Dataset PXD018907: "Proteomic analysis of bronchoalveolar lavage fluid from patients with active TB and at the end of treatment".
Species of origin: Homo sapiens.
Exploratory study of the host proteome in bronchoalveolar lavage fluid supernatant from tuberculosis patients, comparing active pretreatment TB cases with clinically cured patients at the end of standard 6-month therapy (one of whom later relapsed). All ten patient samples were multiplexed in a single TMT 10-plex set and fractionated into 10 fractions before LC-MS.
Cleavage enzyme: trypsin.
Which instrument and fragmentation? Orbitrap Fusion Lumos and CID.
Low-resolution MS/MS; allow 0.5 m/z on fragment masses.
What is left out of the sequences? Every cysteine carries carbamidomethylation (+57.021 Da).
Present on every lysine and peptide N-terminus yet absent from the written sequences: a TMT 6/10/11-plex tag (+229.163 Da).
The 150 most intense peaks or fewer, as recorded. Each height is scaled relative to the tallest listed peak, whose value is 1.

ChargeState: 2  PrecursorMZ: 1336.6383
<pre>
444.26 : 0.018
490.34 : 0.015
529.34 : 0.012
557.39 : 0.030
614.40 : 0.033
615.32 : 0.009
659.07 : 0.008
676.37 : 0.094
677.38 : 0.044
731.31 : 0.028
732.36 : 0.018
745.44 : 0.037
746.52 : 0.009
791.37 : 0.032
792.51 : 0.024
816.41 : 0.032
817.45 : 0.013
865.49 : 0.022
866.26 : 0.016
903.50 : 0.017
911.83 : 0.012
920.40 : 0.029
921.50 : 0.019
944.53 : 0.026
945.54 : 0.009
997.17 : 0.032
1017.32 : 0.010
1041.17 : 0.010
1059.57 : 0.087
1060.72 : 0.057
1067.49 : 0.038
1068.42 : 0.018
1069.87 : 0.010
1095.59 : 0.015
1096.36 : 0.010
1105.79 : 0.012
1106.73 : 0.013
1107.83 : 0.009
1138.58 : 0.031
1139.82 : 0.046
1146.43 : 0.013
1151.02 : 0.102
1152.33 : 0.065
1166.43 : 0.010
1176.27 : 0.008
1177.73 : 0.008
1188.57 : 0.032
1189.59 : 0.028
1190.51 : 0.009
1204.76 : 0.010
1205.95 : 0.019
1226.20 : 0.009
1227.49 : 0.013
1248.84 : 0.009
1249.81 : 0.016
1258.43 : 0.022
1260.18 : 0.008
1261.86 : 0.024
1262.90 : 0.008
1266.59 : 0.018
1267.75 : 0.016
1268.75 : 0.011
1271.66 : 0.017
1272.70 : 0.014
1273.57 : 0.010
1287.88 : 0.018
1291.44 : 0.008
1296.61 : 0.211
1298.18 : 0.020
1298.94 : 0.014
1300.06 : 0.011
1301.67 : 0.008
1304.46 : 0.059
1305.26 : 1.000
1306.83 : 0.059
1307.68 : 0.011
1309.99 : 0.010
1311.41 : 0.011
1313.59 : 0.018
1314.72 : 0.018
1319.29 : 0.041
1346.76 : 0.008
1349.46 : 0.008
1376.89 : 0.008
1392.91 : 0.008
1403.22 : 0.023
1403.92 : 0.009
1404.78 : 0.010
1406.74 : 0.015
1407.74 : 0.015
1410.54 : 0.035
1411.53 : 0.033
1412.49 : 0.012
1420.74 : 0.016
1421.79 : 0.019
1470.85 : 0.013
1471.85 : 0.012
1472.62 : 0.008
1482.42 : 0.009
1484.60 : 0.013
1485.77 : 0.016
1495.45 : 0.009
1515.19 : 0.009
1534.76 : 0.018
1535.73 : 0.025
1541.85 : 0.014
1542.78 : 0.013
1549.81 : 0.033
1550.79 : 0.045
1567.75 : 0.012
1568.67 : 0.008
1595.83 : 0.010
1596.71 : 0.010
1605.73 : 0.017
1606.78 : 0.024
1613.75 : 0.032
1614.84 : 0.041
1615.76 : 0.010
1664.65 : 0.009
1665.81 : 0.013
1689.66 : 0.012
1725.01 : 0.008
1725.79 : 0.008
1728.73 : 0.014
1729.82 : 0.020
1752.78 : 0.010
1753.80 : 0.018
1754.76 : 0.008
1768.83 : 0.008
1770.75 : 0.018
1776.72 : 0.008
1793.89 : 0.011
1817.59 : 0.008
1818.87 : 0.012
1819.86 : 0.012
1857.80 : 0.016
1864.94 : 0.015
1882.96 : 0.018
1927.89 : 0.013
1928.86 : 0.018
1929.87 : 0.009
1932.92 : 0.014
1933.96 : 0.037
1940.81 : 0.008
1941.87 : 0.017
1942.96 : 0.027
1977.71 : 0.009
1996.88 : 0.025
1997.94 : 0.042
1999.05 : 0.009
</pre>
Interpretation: DVLGMAQDEM(+15.99)AQAFEDWNK
Certainty: very strong
Modifications: oxidation on M10
Mass error: -1.6 ppm
Intensity explained: 19%
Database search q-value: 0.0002
Protein match: 6-phosphogluconate dehydrogenase, decarboxylating (PGD, P52209)
Residues: 207-225
Explained peaks: y3 = 676.37; y4 = 791.37; y5 = 920.40; y6 = 1067.49; y7 = 1138.58; y11 = 1613.75; b3 = 557.39; b4 = 614.40; b5 = 745.44; b6 = 816.41; b7 = 944.53; b8 = 1059.57; b9 = 1188.57; b16 = 1996.88; b4 13C = 615.32; y3 13C = 677.38; b5 13C = 746.52; b6 13C = 817.45; y5 13C = 921.50; b7 13C = 945.54; b8 13C = 1060.72; y6 13C = 1068.42; b9 13C = 1189.59